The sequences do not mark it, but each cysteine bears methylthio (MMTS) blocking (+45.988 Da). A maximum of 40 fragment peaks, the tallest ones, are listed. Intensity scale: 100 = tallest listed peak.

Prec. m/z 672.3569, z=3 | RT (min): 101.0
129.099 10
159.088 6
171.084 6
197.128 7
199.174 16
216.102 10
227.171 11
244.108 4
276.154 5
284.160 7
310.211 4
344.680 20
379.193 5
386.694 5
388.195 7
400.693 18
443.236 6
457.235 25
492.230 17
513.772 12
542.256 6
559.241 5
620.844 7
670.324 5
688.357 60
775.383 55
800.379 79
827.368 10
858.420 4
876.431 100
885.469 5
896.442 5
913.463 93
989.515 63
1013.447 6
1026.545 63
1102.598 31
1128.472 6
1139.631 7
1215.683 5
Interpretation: KDAEDQLLIITSPVSEEK (99%)
Molecular formula: C87H147N21O33 | Mass error: +0.9 ppm | Share of listed intensity explained: 86% | Backbone bonds with an ion: 9 of 17 | Organism: Heligmosomoides polygyrus | Neutral mass: 2014.049 Da
Annotated peaks: 276.154 y2, 492.230 y4, 688.357 y6, 344.680 y6^2, 775.383 y7, 388.195 y7^2, 876.431 y8, 989.515 y9, 1102.598 y10, 1215.683 y11, 559.241 b5, 800.379 b7, 400.693 b7^2, 913.463 b8, 457.235 b8^2, 1026.545 b9, 513.772 b9^2, 1139.631 b10, 620.844 b11^2, 379.193 y7-H2O^2, 858.420 y8-H2O, 896.442 b8-NH3, 885.469 a8, 197.128 PV internal, 284.160 SPV internal

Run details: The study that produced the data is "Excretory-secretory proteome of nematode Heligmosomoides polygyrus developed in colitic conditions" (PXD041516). Sample species: Heligmosomoides polygyrus bakeri. Conditions of this sample: material: excretory-secretory products; time: L4 stage (6 days post infection). Enzymatic digestion was performed using trypsin. Spectra from LTQ Orbitrap Elite.